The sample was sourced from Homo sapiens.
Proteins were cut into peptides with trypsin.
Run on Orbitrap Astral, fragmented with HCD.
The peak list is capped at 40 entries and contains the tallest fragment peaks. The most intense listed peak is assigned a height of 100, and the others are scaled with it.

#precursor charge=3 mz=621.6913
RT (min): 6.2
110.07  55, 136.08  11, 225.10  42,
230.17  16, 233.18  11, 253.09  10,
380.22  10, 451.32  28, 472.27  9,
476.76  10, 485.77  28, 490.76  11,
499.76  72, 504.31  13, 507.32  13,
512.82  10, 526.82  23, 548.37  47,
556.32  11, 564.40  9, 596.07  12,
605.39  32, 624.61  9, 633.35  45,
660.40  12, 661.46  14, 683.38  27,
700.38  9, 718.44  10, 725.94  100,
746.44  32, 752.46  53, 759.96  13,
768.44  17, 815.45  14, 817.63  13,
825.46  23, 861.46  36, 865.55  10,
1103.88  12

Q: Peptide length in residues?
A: Residues: 11.

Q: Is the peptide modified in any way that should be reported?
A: Yes, a TMTpro tag on the N-terminus, deamidation on N5 and a TMTpro tag on K11.

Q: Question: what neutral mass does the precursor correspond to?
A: 1862.052 Da = 3 × (m/z − 1.00728).

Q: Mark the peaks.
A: 110.07: immonium H, 225.10: int(N[Deamidated]H-28), 253.09: int(N[Deamidated]H), 451.32: y1, 490.76: b6-18(2+), 499.76: b6(2+), 504.31: b2, 548.37: y2, 556.32: b7(2+), 605.39: y3, 633.35: b3, 718.44: a4, 746.44: b4, 752.46: y4, 861.46: b5, 865.55: y5

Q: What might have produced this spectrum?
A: [TMTpro]-AQEIN[Deamidated]HLFGPK[TMTpro] (confidence 0.99)

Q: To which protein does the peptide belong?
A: Aspartoacylase (ASPA, P45381), residues 93 to 103.